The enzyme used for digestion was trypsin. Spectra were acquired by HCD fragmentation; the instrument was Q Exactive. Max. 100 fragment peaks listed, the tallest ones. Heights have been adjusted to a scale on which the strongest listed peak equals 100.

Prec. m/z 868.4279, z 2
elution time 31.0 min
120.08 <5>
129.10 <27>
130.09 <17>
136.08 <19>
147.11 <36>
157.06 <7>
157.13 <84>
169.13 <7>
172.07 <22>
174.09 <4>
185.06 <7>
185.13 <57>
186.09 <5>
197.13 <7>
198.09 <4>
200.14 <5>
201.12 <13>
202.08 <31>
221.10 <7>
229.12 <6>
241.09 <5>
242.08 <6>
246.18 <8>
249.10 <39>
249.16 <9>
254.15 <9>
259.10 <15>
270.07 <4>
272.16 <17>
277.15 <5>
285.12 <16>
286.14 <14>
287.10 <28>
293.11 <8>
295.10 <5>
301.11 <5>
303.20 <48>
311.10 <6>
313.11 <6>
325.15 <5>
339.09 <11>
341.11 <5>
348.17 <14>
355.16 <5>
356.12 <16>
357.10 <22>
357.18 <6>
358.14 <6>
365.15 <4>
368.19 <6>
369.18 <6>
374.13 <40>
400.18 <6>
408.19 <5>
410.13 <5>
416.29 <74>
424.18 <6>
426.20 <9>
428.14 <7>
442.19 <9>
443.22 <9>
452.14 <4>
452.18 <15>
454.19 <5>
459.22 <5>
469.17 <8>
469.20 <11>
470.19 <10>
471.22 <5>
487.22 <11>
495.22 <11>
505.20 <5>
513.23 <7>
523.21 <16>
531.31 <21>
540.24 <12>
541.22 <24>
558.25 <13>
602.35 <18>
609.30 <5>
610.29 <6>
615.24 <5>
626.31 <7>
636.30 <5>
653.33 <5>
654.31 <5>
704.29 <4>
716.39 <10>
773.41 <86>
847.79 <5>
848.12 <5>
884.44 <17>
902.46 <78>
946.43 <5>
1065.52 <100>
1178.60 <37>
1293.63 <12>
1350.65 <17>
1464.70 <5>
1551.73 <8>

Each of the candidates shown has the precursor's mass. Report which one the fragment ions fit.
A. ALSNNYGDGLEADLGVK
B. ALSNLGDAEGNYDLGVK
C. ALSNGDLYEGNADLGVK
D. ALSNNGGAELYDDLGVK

The answer is C.

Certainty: 0.99
Peak assignments:
y10+: 1065.52
y8+: 773.41
a2+: 157.13
y9+: 902.46
y4+: 416.29
b2+: 185.13
y3+: 303.20
SNGD internal: 374.13
y11+: 1178.60
y1+: 147.11
SN internal: 202.08
NGD internal: 287.10
y1-H2O+: 129.10
b6-NH3+: 541.22
NG internal: 172.07
y5+: 531.31
Y immonium: 136.08
y6+: 602.35
y1-NH3+: 130.09
y13+: 1350.65
y9-H2O+: 884.44
b3+: 272.16
SNG internal: 259.10
GDL internal: 286.14
b6+: 558.25
LS internal: 201.12
y12+: 1293.63
b6-H2O+: 540.24
y7+: 716.39
b5+: 443.22
b3-H2O+: 254.15
LY-CO internal: 249.16
b5-NH3+: 426.20
y2+: 246.18
YE internal: 293.11
y15+: 1551.73
GNAD internal: 358.14
b4-H2O+: 368.19
ADLG internal: 357.18
b4-NH3+: 369.18
NGDL internal: 400.18
DL internal: 229.12
LY internal: 277.15
SNG-H2O internal: 241.09
NA internal: 186.09
b7-H2O+: 653.33
EGN internal: 301.11
y14+: 1464.70
b7-NH3+: 654.31
SN-CO internal: 174.09